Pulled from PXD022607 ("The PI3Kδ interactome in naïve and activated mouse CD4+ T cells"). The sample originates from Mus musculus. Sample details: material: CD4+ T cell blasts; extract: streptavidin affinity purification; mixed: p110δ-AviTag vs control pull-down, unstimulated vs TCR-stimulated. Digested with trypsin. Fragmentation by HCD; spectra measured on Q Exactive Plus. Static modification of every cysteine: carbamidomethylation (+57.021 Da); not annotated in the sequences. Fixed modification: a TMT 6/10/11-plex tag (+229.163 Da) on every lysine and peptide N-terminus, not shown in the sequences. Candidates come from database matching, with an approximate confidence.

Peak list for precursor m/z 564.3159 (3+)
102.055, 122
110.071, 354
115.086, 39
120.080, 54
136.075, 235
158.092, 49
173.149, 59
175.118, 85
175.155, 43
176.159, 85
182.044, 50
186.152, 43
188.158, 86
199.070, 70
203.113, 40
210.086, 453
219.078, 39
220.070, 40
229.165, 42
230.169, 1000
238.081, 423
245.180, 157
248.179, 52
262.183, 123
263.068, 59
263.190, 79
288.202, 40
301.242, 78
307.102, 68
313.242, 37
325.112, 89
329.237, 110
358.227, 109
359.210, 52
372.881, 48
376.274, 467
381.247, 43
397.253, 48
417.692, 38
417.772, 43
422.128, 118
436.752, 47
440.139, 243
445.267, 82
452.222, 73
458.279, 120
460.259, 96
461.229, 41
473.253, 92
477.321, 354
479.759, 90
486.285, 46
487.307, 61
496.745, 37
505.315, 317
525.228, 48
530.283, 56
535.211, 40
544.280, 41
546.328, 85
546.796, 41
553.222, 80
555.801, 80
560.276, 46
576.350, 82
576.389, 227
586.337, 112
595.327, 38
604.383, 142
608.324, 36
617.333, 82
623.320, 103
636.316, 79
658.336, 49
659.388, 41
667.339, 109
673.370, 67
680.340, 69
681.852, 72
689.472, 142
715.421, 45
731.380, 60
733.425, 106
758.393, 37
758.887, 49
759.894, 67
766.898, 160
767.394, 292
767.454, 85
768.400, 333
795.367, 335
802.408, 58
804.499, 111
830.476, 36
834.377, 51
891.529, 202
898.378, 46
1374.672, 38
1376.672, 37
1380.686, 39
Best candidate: VEQSEREVEK
Chance of being right: 0.99
Formula: C66[13C]8H125N17[15N]2O25
Theoretical neutral mass: 1689.9303 Da
Bonds covered: 9 of 9
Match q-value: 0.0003
Protein: BRCA1-A complex subunit Abraxas 1 (Abraxas1, Q8BPZ8)
Organism: Mus musculus
Observed mass: 1689.926 Da
Peak annotations: imm E 102.055, whole tag 230.169, a1 301.242, b1 329.237, y1 376.274, y5-NH3 2+ 436.752, y5 2+ 445.267, b2 458.279, b6 2+ 479.759, y2-H2O 487.307, y2 505.315, b7 2+ 544.280, b3 586.337, y3 604.383, y8-H2O 2+ 608.324, y8 2+ 617.333, b9 2+ 658.336, b4 673.370, y9 2+ 681.852, y4-H2O 715.421, y4 733.425, b5 802.408